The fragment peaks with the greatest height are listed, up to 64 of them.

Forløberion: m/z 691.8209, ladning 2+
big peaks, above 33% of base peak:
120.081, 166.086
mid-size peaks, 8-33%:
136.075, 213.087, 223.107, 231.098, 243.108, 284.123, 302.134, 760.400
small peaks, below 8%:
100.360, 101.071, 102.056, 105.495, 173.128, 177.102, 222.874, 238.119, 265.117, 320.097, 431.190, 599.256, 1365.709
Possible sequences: {"ETAFGNGQNQLGF": 0.85, "something else": 0.15}
Calculated mass: 1381.6262 Da; Share of listed intensity explained: 73%; Bonds covered: 4 of 12; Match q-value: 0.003; Measured neutral mass: 1381.627 Da; Order not shown by the fragments: E1-T2, F4-L11
Assigned peaks: 120.081 imm F | 166.086 y_1 | 223.107 y_2 | 213.087 b_2-H2O | 284.123 b_3-H2O | 243.108 int. QN | 231.098 b_2 | 302.134 b_3 | 101.071 imm Q | 102.056 a_1 | 431.190 b_4-H2O

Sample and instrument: Organism(s): Bacillus amyloliquefaciens. Recorded for this sample: strain: Ba168 (CGMCC 6462); material: culture supernatant proteins; medium: inorganic nitrogen medium (glucose, ammonium sulfate); time: 72 h; extract: ammonium sulfate precipitate, tryptic digest. Proteolytic enzyme: trypsin. Mass spectrometer used: Q Exactive.